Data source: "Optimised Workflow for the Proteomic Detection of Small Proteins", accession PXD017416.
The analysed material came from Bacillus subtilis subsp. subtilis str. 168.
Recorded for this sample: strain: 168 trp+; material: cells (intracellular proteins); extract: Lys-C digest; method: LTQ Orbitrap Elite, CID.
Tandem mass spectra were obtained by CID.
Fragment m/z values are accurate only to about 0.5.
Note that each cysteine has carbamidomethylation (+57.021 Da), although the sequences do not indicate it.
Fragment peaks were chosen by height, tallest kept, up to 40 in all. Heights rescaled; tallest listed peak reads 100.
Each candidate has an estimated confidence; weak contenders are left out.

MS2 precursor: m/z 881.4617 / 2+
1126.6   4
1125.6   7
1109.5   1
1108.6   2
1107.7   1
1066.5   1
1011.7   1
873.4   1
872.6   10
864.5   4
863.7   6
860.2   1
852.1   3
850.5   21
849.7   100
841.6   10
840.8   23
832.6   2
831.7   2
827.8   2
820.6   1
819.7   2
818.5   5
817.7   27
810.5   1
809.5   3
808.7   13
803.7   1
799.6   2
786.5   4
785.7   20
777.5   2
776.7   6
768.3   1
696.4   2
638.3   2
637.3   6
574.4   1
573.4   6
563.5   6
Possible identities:
#1 RPVITERSADLM[Oxidation]TEK (confidence 0.90)
Modified residues: oxidation on M12 | Monoisotopic mass: 1760.9091 Da | Share of listed intensity explained: 13% | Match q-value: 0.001 | From protein: Large ribosomal subunit protein uL23 (rplW, P42924) | Species: Bacillus subtilis | Residues whose order the peaks leave open: R1-D10, L11-E14
Peak identities: 637.3 is y5, 638.3 is y5+i, 808.7 is b14(2+), 872.6 is prec-H2O(2+), 1125.6 is b10, 1126.6 is b10+i